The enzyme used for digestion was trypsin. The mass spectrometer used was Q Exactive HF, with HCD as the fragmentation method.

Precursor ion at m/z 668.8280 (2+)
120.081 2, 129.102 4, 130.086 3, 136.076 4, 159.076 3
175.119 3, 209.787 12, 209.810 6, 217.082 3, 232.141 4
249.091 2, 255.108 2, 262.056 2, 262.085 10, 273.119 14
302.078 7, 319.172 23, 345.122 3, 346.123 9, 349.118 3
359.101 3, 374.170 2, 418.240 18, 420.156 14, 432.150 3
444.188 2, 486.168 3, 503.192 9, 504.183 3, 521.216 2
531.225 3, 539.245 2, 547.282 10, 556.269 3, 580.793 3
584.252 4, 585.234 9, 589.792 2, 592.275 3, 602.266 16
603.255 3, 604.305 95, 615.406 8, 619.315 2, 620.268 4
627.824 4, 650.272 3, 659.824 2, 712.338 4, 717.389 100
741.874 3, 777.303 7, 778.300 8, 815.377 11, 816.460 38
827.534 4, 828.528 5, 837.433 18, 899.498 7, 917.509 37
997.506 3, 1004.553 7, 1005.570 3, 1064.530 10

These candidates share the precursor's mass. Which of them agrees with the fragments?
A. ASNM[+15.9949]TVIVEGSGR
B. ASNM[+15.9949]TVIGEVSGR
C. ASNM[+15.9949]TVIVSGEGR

Select B (ASNM[+15.9949]TVIGEVSGR). Matched b and y ions stand at 13 for A, 15 for B and 12 for C.

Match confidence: 99%
Ions assigned:
175.119,y1
232.141,y2
319.172,y3
418.240,y4
547.282,y5
604.305,y6
717.389,y7
816.460,y8
917.509,y9
1064.530,y10
589.792,y11++
159.076,b2
273.119,b3
420.156,b4
620.268,b6
899.498,y9-H2O
580.793,y11-H2O++
255.108,b3-H2O
503.192,b5-H2O
504.183,b5-NH3
556.269,b6-CH4SO
602.266,b6-H2O
592.275,a6
659.824,p-H2O++
249.091,M[+15.9949]T internal
262.085,NM[+15.9949] internal
349.118,SNM[+15.9949] internal